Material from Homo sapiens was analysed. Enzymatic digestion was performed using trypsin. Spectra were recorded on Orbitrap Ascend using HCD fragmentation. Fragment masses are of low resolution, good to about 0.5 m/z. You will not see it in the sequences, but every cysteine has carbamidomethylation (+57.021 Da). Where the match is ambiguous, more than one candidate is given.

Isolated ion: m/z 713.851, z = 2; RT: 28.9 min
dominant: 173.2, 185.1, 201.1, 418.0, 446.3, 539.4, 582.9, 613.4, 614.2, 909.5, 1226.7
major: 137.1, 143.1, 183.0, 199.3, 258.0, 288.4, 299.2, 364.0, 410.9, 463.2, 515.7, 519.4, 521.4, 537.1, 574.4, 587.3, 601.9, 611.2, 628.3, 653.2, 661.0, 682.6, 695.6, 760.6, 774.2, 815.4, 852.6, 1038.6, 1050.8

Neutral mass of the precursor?
In daltons, 1425.687, from (m/z − 1.00728) × 2.

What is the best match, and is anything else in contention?
EVCEQNQQLLR(+10)
Certainty: 99%

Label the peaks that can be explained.
185.1 y1+, 201.1 a2+, 521.4 y4-H2O+, 539.4 y4+, 628.3 b5-H2O+, 909.5 y7+, 1038.6 y8+

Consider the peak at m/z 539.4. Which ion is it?
m/z 539.4 = y4+; the last 4 residues (QLLR), charge 1+.